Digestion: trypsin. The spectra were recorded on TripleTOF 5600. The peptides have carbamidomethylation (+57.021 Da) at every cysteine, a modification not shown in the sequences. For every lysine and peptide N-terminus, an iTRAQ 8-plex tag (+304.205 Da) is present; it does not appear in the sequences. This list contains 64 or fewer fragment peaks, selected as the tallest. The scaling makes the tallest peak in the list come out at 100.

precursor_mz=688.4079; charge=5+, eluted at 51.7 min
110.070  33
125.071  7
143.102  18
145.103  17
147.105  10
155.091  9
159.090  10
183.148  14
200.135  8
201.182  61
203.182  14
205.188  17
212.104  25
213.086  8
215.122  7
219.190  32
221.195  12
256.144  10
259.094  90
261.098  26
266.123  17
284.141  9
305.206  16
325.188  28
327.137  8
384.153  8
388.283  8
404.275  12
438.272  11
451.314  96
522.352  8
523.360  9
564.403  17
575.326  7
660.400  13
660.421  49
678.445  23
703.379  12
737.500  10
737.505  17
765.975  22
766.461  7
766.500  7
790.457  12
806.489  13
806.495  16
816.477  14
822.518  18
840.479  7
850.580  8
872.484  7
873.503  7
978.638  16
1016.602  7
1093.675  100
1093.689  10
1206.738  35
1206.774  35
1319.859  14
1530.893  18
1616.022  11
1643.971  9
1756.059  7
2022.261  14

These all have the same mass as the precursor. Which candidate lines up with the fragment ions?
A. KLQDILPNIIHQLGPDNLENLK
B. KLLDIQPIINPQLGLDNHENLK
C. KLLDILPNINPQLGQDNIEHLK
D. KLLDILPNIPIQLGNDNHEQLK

Answer: A
Looking at matched b and y ions, we get 14 for A, 7 for B, 4 for C and 4 for D.

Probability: 0.99
Assigned peaks: {"imm. H": 110.070, "internal-LPN": 325.188, "internal-GPDN": 384.153, "internal-ILPN": 438.272, "y1": 451.314, "y2": 564.403, "y7^2+": 575.326, "b6^2+": 660.421, "y3": 678.445, "b1": 737.505, "b8^2+": 765.975, "y4-NH3": 790.457, "b9^2+": 822.518, "b2": 850.580, "b3": 978.638, "y6-H2O": 1016.602, "b4": 1093.689, "b5": 1206.774, "b6": 1319.859, "b12": 2022.261}